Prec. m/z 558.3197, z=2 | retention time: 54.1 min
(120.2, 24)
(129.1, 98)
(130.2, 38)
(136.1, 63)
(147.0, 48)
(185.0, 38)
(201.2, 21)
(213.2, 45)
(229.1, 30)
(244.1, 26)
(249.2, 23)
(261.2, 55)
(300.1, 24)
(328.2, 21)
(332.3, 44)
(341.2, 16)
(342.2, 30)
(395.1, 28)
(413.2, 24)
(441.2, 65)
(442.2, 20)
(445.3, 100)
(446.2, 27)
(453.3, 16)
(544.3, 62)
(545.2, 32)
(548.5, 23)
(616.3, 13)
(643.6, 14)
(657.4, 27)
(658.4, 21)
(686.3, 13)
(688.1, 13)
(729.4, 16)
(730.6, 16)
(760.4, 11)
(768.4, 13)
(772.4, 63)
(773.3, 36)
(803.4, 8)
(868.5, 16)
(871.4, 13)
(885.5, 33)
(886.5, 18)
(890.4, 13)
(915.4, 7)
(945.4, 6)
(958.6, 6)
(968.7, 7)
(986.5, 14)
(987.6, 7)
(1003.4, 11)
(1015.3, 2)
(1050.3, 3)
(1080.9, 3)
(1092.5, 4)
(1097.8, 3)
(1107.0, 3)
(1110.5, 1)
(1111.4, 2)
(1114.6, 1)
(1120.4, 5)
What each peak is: 129.1 -> y1-H2O; 147.0 -> y1; 213.2 -> b2-H2O; 244.1 -> y2-NH3; 261.2 -> y2; 332.3 -> y3; 441.2 -> b4-H2O; 442.2 -> b4-H2O M+1; 445.3 -> y4; 446.2 -> y4 M+1; 544.3 -> y5; 657.4 -> y6; 772.4 -> y7; 773.3 -> y7 M+1; 868.5 -> y8-NH3; 885.5 -> y8; 886.5 -> y8 M+1; 986.5 -> y9; 987.6 -> y9 M+1
Matches:
  ETLDIVLANK	low
  ETLDLVLANK	low

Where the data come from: Source species: Xenopus laevis. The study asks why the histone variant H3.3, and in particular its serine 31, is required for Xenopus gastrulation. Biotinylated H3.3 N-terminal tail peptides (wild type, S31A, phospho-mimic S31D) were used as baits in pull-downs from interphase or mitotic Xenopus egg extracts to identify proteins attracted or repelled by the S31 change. Recorded for this sample: material: egg extract; extract: biotinylated H3.3 N-terminal tail peptide pull-down, streptavidin beads. Digestion: trypsin. Acquisition details: instrument Orbitrap Fusion, fragmentation HCD. Expect fragment mass errors of up to 0.5 m/z.